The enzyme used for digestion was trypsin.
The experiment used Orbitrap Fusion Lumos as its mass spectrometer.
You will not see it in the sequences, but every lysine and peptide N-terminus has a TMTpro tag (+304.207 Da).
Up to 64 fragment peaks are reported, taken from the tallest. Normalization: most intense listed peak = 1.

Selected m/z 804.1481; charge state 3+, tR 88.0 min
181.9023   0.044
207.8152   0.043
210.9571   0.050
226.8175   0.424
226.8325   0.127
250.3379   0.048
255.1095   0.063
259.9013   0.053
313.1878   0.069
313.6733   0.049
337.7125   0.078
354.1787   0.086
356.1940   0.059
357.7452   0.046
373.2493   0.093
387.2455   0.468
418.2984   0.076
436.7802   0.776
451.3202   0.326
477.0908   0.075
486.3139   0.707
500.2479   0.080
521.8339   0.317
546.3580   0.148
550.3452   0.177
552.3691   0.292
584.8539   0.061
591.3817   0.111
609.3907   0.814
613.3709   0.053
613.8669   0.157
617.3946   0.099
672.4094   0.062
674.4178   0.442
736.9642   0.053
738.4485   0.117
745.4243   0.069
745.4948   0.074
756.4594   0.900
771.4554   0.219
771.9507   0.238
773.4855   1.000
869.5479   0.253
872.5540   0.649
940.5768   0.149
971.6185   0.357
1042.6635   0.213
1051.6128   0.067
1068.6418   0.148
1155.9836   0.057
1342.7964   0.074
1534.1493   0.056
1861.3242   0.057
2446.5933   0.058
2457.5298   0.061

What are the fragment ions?
y1 +K	451.32
y2 +T	552.37
y3 +G	609.39
y4 +F	756.46
y5 +I	869.55
y6 +A	940.58
y7 +Q	1068.64
b1 +L	418.30
b3 +GA	546.36
b4 +A	617.39
b5 +G	674.42
b6 +V	773.49
b7 +V	872.55
b8 +V	971.62
b9 +A	1042.66
b13	1342.80
y3-H2O	591.38
y4-H2O	738.45
y7-NH3	1051.61
a6	745.49
internal-QAI	313.19
internal-GVQA	356.19

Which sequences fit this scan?
LGAAGVVVAGSGVQAIFGTK
Reliability: confident

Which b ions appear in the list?
b1, b3, b4, b5, b6, b7, b8, b9 and b13.

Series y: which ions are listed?
y1, y2, y3, y4, y5, y6 and y7.

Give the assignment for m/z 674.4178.
Ion b5 is the peak at m/z 674.4178: the first 5 residues (LGAAG), charge 1+.